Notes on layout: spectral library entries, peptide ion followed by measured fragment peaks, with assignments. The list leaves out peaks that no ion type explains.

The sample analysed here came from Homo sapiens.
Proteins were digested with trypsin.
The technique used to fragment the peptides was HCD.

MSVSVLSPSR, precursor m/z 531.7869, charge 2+
159.1130 11 SV-CO internal
173.1293 4 LS-CO internal
175.1192 23 y1
185.0923 4 SP internal
187.1078 12 SV internal
191.0851 16 a2
201.0700 21 b2-H2O
201.1235 4 LS internal
219.0799 20 b2
300.1378 27 b3-H2O
342.1779 13 y3-NH3
359.2033 15 y3
387.1698 12 b4-H2O
405.1825 3 b4
446.2368 48 y4
559.3208 81 y5
658.3921 31 y6
745.4210 100 y7
844.4841 36 y8
931.5240 29 y9
Certainty: 0.99